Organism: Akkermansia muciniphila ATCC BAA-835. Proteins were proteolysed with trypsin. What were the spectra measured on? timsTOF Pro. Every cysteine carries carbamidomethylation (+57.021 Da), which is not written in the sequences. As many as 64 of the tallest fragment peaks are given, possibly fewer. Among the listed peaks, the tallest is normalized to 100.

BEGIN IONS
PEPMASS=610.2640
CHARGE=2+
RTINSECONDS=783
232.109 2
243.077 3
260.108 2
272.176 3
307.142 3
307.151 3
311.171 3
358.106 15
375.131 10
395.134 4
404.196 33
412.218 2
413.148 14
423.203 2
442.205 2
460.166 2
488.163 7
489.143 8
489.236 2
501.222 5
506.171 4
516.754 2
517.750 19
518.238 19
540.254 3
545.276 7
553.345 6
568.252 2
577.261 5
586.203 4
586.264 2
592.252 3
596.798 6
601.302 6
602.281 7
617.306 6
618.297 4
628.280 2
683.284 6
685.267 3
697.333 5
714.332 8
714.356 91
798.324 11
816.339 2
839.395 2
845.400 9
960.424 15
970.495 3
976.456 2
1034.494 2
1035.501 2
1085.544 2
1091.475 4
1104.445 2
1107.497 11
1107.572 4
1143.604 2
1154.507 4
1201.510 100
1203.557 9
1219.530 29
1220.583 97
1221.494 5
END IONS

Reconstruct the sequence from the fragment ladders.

A precursor at m/z 610.2640 with charge 2+ means a neutral mass of 1218.513 Da.

y series (read from the C-terminus; start 19.018, water plus a proton):
y2 307.142: +288.124 = a gap that fits C(+57.02) + K (order open)
y3 404.196: +97.054 = P
y4 518.238: +114.042 = N
y5 617.306: +99.068 = V
y6 714.356: +97.050 = P
y7 845.400: +131.044 = M
y8 960.424: +115.024 = D
y9 1091.475: +131.051 = M
Last y ion to whole peptide (MH+): 128.05 = Q

b series (read from the N-terminus; start 1.007, a proton):
b2 260.108: +259.101 = a gap that fits C(+57.02) + V, or M + Q (order open)
b3 375.131: +115.023 = D
b4 506.171: +131.040 = M
b 816.339: +310.168 = residues left unassigned
MH+ minus water minus the last b ion: 385.17 = residues left unassigned

Putting the steps together: QMDMPVNP[288.124]. This is not a full sequence.

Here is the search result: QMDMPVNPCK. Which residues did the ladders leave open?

288.124 = C(cam)K (calculated 288.126)
Peptide mass: 1218.520 Da (calculated).

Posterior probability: 99%
Peaks accounted for: 232.109 (a2), 243.077 (b2-NH3), 260.108 (b2), 307.142 (y2), 311.171 (internal PVN), 358.106 (b3-NH3), 375.131 (b3), 404.196 (y3), 423.203 (y7++), 488.163 (b4-H2O), 489.143 (b4-NH3), 506.171 (b4), 518.238 (y4), 568.252 (internal PVNPC), 586.203 (b5-NH3), 617.306 (y5), 685.267 (b6-NH3), 697.333 (y6-NH3), 714.356 (y6), 798.324 (b7-H2O), 816.339 (b7), 845.400 (y7), 960.424 (y8), 1091.475 (y9), 1219.530 (p)